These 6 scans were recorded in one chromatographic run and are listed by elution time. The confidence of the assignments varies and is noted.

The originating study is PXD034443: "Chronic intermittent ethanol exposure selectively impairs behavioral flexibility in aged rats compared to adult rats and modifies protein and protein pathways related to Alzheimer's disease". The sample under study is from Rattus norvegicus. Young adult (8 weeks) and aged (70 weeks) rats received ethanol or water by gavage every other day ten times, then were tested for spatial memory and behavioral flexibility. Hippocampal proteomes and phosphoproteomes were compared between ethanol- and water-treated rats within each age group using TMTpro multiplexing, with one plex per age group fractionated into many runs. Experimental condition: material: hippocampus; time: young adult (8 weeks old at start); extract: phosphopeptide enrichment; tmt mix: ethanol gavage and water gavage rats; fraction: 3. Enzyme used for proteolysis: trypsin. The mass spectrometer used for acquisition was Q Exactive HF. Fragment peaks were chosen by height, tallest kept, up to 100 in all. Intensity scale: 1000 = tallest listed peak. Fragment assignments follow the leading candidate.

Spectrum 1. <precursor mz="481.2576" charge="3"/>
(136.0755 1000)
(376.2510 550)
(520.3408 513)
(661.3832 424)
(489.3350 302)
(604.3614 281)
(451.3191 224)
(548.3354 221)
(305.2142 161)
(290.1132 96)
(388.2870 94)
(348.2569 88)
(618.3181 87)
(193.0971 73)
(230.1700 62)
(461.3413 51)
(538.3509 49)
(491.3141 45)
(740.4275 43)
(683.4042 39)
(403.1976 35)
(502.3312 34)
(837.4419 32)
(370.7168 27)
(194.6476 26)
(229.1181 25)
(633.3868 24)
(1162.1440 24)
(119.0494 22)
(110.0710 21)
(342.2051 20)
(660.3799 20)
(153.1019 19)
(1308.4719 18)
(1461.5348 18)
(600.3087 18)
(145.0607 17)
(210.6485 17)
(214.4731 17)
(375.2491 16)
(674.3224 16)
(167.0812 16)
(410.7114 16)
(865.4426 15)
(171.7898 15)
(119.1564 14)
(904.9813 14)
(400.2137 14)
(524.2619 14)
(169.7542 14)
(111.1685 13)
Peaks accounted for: y1 = 451.3191, y2 = 618.3181, b1 = 376.2510, b2 = 489.3350, b3 = 604.3614, b4 = 661.3832, y2-H3PO4 = 520.3408, y2-H2O = 600.3087, y3-H3PO4 = 683.4042, y3-H3PO4++ = 342.2051, y4-H3PO4 = 740.4275, y4-H3PO4++ = 370.7168, a1 = 348.2569, a2 = 461.3413, a4 = 633.3868, internal-LD = 229.1181, imm(Y) = 136.0755, tag ion = 305.2142
Peptide candidates:
1) (tmtpro)-ALDGYS(ph)K(tmtpro) | firm
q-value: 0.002

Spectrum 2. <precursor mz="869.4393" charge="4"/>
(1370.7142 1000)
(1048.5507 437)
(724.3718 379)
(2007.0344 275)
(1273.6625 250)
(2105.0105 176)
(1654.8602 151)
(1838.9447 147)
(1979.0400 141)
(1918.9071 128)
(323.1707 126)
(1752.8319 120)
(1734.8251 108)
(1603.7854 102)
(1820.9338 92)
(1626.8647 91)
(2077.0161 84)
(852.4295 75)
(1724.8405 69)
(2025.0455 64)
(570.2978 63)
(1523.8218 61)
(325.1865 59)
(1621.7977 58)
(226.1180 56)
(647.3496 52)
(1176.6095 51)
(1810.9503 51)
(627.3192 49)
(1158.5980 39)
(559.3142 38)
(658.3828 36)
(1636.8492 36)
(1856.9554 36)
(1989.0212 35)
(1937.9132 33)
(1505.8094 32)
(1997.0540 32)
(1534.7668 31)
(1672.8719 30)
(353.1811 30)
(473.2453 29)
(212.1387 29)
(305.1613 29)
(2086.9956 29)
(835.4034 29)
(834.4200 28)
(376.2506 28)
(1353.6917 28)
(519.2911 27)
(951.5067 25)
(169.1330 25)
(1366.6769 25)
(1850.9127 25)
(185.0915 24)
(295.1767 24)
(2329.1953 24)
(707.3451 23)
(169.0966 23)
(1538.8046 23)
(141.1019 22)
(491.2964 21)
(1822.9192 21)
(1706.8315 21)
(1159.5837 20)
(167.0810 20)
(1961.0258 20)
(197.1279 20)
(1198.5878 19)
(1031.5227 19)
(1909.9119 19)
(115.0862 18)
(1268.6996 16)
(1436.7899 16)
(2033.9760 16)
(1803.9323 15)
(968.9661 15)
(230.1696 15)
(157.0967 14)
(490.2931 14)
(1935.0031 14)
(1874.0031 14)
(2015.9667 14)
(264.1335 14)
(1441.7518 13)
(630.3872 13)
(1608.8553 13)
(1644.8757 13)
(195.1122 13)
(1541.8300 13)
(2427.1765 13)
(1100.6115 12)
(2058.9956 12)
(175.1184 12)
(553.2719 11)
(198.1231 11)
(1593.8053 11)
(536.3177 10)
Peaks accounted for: y1 = 175.1184, y5 = 473.2453, y6 = 570.2978, y7 = 627.3192, y8 = 724.3718, y9 = 852.4295, y10 = 951.5067, y11 = 1048.5507, y12 = 1176.6095, y13 = 1273.6625, y14 = 1370.7142, y15 = 1441.7518, y16 = 1538.8046, b1 = 376.2506, b2 = 490.2931, b8 = 1198.5878, b10 = 1366.6769, b12 = 1534.7668, b13 = 1621.7977, b14 = 1752.8319, b16++ = 968.9661, b17 = 2033.9760, b18 = 2105.0105, b21 = 2427.1765, y6-NH3 = 553.2719, y7-H2O++ = 305.1613, y8-NH3 = 707.3451, y9-H2O = 834.4200, y9-NH3 = 835.4034, y11-NH3 = 1031.5227, y12-H2O = 1158.5980, y12-NH3 = 1159.5837, y14-NH3 = 1353.6917, b3-H3PO4 = 559.3142, b4-H3PO4 = 658.3828, b8-H3PO4 = 1100.6115, b10-H3PO4 = 1268.6996, b12-H3PO4 = 1436.7899, b13-H3PO4 = 1523.8218, b13-H2O = 1603.7854, b14-H3PO4 = 1654.8602, b14-H2O = 1734.8251, b16-H3PO4 = 1838.9447, b16-H2O = 1918.9071, b17-H2O = 2015.9667, b18-H3PO4 = 2007.0344, b18-H2O = 2086.9956, b21-H3PO4 = 2329.1953, a13 = 1593.8053, a14 = 1724.8405, a18 = 2077.0161, internal-PA-CO = 141.1019, internal-PS-CO = 157.0967, internal-PS-H2O = 167.0810, internal-PA = 169.0966, internal-PV-CO = 169.1330, internal-PS = 185.0915, internal-PP = 195.1122, internal-PV = 197.1279, internal-PQ-CO = 198.1231, internal-PQ = 226.1180, internal-PPQ = 323.1707, internal-QPV = 325.1865, internal-PSPA = 353.1811, internal-PPQPV = 519.2911, internal-PPQPVQ = 647.3496
Peptide candidates:
1) (tmtpro)-ANS(ph)VQASRPAPASMPSPAPPQPVQPGPPGGSR | good
2) (tmtpro)-ANSVQAS(ph)RPAPASMPSPAPPQPVQPGPPGGSR | speculative
Localization is not certain.
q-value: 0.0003

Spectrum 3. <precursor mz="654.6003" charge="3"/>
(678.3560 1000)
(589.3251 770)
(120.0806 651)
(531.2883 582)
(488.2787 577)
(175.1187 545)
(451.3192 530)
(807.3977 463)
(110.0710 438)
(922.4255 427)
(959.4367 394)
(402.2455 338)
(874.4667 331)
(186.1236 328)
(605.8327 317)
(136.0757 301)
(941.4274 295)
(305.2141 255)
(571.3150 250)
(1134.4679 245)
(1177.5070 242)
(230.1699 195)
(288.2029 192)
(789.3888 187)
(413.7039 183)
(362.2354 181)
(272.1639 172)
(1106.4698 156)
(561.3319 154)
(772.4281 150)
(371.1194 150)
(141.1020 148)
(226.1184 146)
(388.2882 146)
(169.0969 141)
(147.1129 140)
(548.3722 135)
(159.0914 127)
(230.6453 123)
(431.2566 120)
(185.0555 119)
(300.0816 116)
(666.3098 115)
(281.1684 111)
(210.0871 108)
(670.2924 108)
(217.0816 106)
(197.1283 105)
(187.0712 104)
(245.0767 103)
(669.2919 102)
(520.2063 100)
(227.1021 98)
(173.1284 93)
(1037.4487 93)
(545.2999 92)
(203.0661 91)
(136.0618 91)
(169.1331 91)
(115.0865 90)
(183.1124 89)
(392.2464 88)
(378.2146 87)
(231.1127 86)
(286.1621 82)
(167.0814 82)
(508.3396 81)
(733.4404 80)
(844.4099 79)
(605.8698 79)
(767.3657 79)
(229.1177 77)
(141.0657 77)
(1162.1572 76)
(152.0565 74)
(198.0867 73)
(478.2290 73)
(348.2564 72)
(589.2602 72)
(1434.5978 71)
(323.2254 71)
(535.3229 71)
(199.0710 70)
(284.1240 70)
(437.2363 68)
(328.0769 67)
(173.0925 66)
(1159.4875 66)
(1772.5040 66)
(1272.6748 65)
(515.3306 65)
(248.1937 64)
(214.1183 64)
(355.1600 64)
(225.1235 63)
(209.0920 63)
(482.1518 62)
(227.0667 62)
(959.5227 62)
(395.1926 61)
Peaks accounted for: y1 = 175.1187, y2 = 288.2029, y3 = 402.2455, y4 = 531.2883, y5 = 678.3560, y6 = 807.3977, y7 = 922.4255, y8 = 1037.4487, b1 = 362.2354, y6-H2O = 789.3888, y9-H3PO4 = 1106.4698, y10-H3PO4 = 1177.5070, y10-H3PO4++ = 589.2602, b2-H3PO4 = 431.2566, b3-H3PO4 = 488.2787, b4-H3PO4 = 589.3251, b4-H2O = 669.2919, internal-EFEN = 520.2063, imm(F) = 120.0806, tag ion = 305.2141
Peptide candidates:
1) (tmtpro)-GS(ph)GTAS(ph)DDEFENLR | firm

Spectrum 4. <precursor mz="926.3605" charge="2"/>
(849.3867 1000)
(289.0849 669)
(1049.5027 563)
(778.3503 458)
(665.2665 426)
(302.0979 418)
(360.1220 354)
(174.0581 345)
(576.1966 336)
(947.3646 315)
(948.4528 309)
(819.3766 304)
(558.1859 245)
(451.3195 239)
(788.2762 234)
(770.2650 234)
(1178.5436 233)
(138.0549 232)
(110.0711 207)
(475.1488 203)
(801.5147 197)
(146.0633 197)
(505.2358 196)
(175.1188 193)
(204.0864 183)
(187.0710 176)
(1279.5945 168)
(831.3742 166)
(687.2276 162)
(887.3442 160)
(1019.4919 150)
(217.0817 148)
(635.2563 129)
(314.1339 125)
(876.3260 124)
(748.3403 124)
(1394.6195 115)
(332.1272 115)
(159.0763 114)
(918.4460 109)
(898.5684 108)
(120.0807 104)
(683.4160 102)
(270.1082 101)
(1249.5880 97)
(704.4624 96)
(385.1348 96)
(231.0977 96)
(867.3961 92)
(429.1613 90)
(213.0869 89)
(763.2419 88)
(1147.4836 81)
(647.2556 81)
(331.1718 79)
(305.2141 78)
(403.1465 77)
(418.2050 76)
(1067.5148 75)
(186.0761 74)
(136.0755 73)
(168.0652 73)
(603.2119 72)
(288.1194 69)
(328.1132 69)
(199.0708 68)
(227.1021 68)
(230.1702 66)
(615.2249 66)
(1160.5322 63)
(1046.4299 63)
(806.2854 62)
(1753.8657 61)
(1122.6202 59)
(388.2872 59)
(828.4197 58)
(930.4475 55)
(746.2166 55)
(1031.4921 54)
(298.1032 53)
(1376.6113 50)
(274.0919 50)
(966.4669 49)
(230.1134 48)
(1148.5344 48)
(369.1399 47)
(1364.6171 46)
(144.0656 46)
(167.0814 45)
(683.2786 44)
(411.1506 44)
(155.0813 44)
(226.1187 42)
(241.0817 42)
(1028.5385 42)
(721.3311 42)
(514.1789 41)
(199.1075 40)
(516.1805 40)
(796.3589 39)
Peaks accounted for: y1 = 175.1188, y4 = 516.1805, y5 = 603.2119, y6 = 763.2419, y7 = 876.3260, y8 = 947.3646, y9 = 1046.4299, y10 = 1147.4836, b1 = 174.0581, b2 = 289.0849, b3 = 360.1220, b4 = 475.1488, b5 = 576.1966, b7 = 806.2854, y3-H3PO4 = 331.1718, y4-H3PO4 = 418.2050, y5-H3PO4 = 505.2358, y6-H3PO4 = 665.2665, y6-NH3 = 746.2166, y7-H3PO4 = 778.3503, y8-H3PO4 = 849.3867, y9-H3PO4 = 948.4528, y10-H3PO4 = 1049.5027, y11-H3PO4 = 1178.5436, y12-H3PO4 = 1279.5945, y13-H3PO4 = 1394.6195, b5-H2O = 558.1859, b6-H2O = 687.2276, b7-H2O = 788.2762, b8-H2O = 887.3442, a1 = 146.0633, a3 = 332.1272, internal-DA-CO = 159.0763, internal-DA = 187.0710, internal-DT-H2O = 199.0708, internal-TE-H2O = 213.0869, internal-DT = 217.0817, internal-TE = 231.0977, internal-ADT-H2O = 270.1082, internal-ADT = 288.1194, internal-DAD = 302.0979, internal-DADT = 403.1465
Peptide candidates:
1) (ac)-MDADTETVALC(cam)SSSS(ph)R | tentative
2) (ac)-MDADTETVALC(cam)SSS(ph)SR | speculative
3) (ac)-MDADTETVALC(cam)SS(ph)SSR | speculative
Localization is not certain.

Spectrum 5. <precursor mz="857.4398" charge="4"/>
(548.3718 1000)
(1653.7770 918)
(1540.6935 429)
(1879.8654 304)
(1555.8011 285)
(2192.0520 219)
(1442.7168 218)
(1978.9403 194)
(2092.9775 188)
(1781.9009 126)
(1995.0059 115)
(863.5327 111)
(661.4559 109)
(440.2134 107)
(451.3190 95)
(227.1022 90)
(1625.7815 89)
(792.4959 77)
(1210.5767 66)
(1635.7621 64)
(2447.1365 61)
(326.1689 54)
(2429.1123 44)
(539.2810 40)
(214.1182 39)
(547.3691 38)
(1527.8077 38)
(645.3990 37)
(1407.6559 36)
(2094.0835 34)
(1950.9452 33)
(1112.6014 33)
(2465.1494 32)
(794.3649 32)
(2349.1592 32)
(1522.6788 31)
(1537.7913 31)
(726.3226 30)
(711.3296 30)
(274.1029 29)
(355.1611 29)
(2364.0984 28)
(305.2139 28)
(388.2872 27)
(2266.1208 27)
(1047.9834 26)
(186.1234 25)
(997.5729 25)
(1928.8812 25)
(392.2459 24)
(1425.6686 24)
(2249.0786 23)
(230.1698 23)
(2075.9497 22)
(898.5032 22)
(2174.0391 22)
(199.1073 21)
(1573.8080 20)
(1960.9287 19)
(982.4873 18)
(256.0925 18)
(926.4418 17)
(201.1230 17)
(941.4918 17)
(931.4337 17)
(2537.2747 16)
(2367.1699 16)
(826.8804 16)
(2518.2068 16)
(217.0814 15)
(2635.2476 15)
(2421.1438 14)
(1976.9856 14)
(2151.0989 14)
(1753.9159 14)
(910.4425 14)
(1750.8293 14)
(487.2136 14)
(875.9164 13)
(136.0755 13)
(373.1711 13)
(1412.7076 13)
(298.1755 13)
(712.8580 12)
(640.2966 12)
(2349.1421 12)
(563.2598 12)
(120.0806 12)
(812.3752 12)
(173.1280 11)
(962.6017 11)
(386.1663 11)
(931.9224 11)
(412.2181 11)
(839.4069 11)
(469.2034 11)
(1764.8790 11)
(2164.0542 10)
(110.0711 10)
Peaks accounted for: y1 = 451.3190, y2 = 548.3718, y3 = 661.4559, y4 = 792.4959, y5 = 863.5327, y6 = 962.6017, b1 = 392.2459, b3 = 645.3990, b8 = 1210.5767, b10 = 1425.6686, b11 = 1540.6935, b12 = 1653.7770, b13 = 1750.8293, b13++ = 875.9164, b14 = 1879.8654, b15 = 1978.9403, b16 = 2092.9775, b17 = 2192.0520, b18 = 2249.0786, b19 = 2364.0984, b20 = 2465.1494, b22 = 2635.2476, b6-H3PO4 = 898.5032, b7-H3PO4 = 997.5729, b8-H3PO4 = 1112.6014, b9-H2O++ = 640.2966, b10-H2O = 1407.6559, b11-H3PO4 = 1442.7168, b11-H2O = 1522.6788, b12-H3PO4 = 1555.8011, b12-H2O = 1635.7621, b14-H3PO4 = 1781.9009, b14-H2O++ = 931.4337, b14-NH3++ = 931.9224, b15-H2O = 1960.9287, b16-H3PO4 = 1995.0059, b16-NH3 = 2075.9497, b17-H3PO4 = 2094.0835, b17-H2O = 2174.0391, b18-H3PO4 = 2151.0989, b19-H3PO4 = 2266.1208, b20-H3PO4 = 2367.1699, b20-H2O = 2447.1365, b22-H3PO4 = 2537.2747, a12 = 1625.7815, a15 = 1950.9452, a17 = 2164.0542, internal-TV-CO = 173.1280, internal-VN-CO = 186.1234, internal-PE-CO = 199.1073, internal-TV = 201.1230, internal-VN = 214.1182, internal-DT = 217.0814, internal-PE = 227.1022, internal-GDT-H2O = 256.0925, internal-GDT = 274.1029, internal-DLP = 326.1689, internal-VGDT = 373.1711, internal-NVGD = 386.1663, internal-PEVN = 440.2134, internal-PEVNV = 539.2810, tag ion = 305.2139
Peptide candidates:
1) (tmtpro)-SPRPSS(ph)VDSQDLPEVNVGDTVAMLPK(tmtpro) | tentative
2) (tmtpro)-SPRPS(ph)SVDSQDLPEVNVGDTVAMLPK(tmtpro) | tentative
Localization is not certain.

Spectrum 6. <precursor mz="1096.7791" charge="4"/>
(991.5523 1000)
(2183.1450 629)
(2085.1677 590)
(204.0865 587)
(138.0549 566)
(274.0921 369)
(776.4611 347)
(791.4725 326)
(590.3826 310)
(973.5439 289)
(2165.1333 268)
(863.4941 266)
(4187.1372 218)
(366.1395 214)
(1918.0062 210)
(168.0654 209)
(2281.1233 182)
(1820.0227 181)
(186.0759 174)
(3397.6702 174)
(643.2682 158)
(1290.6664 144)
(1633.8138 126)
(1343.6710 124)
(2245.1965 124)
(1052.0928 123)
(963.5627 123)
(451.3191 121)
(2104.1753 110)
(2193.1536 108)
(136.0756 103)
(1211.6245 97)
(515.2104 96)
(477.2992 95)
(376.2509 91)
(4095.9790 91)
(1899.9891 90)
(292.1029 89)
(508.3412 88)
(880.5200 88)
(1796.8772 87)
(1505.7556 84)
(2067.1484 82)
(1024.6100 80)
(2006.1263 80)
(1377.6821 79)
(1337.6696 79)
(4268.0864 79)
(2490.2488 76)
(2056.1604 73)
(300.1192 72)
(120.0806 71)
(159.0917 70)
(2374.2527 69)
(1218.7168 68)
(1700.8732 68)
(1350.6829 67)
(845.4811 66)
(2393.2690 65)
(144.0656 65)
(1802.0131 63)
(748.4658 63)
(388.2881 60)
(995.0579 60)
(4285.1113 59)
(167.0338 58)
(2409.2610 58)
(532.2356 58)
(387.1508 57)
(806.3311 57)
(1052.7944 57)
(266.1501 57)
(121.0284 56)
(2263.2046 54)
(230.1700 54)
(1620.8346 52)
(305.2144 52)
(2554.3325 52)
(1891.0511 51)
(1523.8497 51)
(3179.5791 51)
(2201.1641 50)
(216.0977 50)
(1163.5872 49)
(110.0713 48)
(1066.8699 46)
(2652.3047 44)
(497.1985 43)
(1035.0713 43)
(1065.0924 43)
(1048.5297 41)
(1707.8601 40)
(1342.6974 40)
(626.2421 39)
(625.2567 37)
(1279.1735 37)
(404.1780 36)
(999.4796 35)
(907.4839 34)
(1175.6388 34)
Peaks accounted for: y1 = 451.3191, y2 = 508.3412, y4 = 791.4725, y7 = 1211.6245, y17 = 2281.1233, b1 = 376.2509, b2 = 477.2992, b3 = 590.3826, b4 = 776.4611, b5 = 863.4941, b6 = 991.5523, b8 = 1175.6388, b9 = 1290.6664, b11 = 1505.7556, b12 = 1633.8138, b13 = 1796.8772, y11-H3PO4 = 1620.8346, y12-H3PO4 = 1707.8601, y14-H3PO4 = 1918.0062, y14-H2O++ = 999.4796, y17-H3PO4 = 2183.1450, y19-H3PO4 = 2490.2488, b5-H2O = 845.4811, b6-H2O = 973.5439, a4 = 748.4658, a6 = 963.5627, internal-SQ = 216.0977, internal-PPA = 266.1501, internal-PSD = 300.1192, internal-PSDS = 387.1508, internal-PSDSQ = 515.2104, internal-PSDSQQ = 643.2682, imm(F) = 120.0806, imm(Y) = 136.0756, imm(W) = 159.0917, tag ion = 305.2144
Peptide candidates:
1) (tmtpro)-ATLWSQPSDSQQYFC(cam)PPAPLSPS(ph)SRPRS(ph)PWGK(tmtpro) | speculative
2) (tmtpro)-ATLWSQPSDSQQYFC(cam)PPAPLSPSS(ph)RPRS(ph)PWGK(tmtpro) | speculative
3) (tmtpro)-ATLWSQPSDSQQYFC(cam)PPAPLS(ph)PSSRPRS(ph)PWGK(tmtpro) | speculative
Localization is not certain.